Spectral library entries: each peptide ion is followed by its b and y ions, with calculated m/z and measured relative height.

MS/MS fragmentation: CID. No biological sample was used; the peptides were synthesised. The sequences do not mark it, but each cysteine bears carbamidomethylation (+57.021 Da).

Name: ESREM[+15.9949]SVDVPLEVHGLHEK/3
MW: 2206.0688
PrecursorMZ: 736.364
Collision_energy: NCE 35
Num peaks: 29
276.1554 111 y2
360.6930 55 y6^2
413.2143 55 y3
474.7485 55 y8^2
475.6978 55 b8^2
525.2321 55 b9^2
526.2984 111 y4
573.7584 55 b10^2
579.8170 999 y10^2
583.3198 333 y5
629.3511 833 y11^2
630.3005 222 b11^2
649.2610 111 b5
694.8218 333 b12^2
720.3787 555 y6
812.8854 222 b14^2
819.4471 278 y7
835.3615 111 b7
841.3961 222 b15^2
897.9382 278 b16^2
948.4897 222 y8
950.3884 555 b8
966.4677 389 b17^2
996.0044 555 y17^2
1030.9889 222 b18^2
1039.5204 166 y18^2
1049.4568 611 b9
1061.5739 166 y9
1158.6266 389 y10

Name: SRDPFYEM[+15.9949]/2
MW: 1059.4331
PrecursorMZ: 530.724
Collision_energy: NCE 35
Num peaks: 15
166.0532 190 y1
244.1404 70 b2
295.0958 340 y2
359.1674 130 b3
383.6796 20 b6^2
448.2009 60 b7^2
456.2201 60 b4
458.1591 420 y3
487.2078 20 y7^2
603.2885 529 b5
605.2276 20 y4
702.2803 100 y5
766.3519 999 b6
817.3073 120 y6
895.3945 729 b7

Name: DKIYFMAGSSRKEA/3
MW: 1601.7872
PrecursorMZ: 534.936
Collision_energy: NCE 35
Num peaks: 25
244.1292 60 b2
339.1825 60 y6^2
357.2133 90 b3
367.6932 30 y7^2
403.2118 40 y8^2
435.2149 10 b7^2
463.7257 20 b8^2
468.7320 90 y9^2
503.2936 30 y4
507.2417 90 b9^2
520.2766 30 b4
542.2662 70 y10^2
590.3256 30 y5
623.7979 829 y11^2
628.8082 20 b11^2
667.3450 40 b5
677.3577 40 y6
680.3399 999 y12^2
692.8557 40 b12^2
734.3792 90 y7
744.3874 60 y13^2
798.3855 30 b6
805.4163 70 y8
869.4226 10 b7
936.4567 20 y9

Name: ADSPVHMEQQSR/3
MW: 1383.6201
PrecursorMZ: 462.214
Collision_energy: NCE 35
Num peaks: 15
187.0713 239 b2
259.6377 43 y4^2
262.1510 65 y2
274.1034 43 b3
371.1561 65 b4
390.2096 261 y3
434.1869 65 b8^2
498.2162 22 b9^2
507.7429 195 y8^2
518.2681 174 y4
556.2693 369 y9^2
599.7853 999 y10^2
647.3107 43 y5
657.2988 152 y11^2
778.3512 22 y6

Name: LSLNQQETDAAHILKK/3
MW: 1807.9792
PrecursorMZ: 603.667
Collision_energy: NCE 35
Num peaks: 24
201.1234 50 b2
388.2918 10 y3
390.7581 50 y7^2
428.2504 20 b4
448.2716 10 y8^2
498.7955 60 y9^2
501.3759 10 y4
556.3090 20 b5
563.3168 100 y10^2
627.3461 120 y11^2
638.4348 10 y5
654.8126 10 b12^2
684.3675 10 b6
691.3754 100 y12^2
709.4719 10 y6
711.3546 20 b13^2
748.3968 789 y13^2
767.8966 20 b14^2
780.5090 20 y7
804.9388 999 y14^2
813.4101 10 b7
831.9441 70 b15^2
848.4548 639 y15^2
1029.4847 10 b9

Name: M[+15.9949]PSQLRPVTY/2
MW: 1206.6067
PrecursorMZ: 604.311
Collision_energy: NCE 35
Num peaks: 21
182.0812 84 y1
245.0954 267 b2
283.1288 366 y2
332.1275 42 b3
413.7156 42 b7^2
460.1860 113 b4
463.2498 225 b8^2
479.2500 591 y4
482.2665 211 y8^2
513.7737 999 b9^2
530.7929 141 y9^2
573.2701 703 b5
635.3511 478 y5
729.3712 563 b6
748.4352 394 y6
826.4240 14 b7
876.4938 310 y7
925.4924 324 b8
963.5258 450 y8
1026.5400 98 b9
1060.5786 70 y9